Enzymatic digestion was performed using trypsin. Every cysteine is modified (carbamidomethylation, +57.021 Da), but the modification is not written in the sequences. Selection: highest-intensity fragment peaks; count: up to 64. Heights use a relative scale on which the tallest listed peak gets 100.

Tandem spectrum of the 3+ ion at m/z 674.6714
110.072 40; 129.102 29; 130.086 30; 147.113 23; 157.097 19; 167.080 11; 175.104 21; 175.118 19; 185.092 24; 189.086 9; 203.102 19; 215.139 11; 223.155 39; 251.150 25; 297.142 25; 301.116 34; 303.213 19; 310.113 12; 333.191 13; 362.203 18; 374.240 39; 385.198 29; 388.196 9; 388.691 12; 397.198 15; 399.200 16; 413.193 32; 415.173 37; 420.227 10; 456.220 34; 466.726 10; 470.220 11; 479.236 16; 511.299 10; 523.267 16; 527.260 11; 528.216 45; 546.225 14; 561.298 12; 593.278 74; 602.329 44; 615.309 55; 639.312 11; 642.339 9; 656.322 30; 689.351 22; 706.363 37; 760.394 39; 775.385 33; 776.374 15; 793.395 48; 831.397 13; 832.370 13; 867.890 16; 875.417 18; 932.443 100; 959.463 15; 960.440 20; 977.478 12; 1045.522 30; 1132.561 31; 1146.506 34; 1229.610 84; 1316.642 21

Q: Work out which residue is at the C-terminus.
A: It is arginine (R).

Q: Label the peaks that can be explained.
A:
y8+: 932.443
y11+: 1229.610
b5+: 593.278
y11++: 615.309
b7+: 793.395
imm(H): 110.072
a2+: 223.155
y6+: 760.394
b6+: 706.363
internal-INNN: 456.220
b7-H2O+: 775.385
y10+: 1132.561
y9+: 1045.522
b2+: 251.150
b5++: 297.142
internal-SP: 185.092
y5+: 689.351
y12+: 1316.642
y2+: 303.213
y1+: 175.118
internal-SP-CO: 157.097
y7+: 875.417
y9++: 523.267
b4+: 479.236
b9-H2O+: 959.463
b7-NH3+: 776.374
b7++: 397.198
b9+: 977.478
y4+: 561.298
b7-NH3++: 388.691
internal-SP-H2O: 167.080
internal-PSLGD: 470.220
y8++: 466.726
b7-H2O++: 388.196

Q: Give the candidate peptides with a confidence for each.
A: HINNNLSPSLGDAQEEKR (confidence 99%)

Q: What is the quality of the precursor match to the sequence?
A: The calculated m/z is 674.6715, so the error is -0.1 ppm.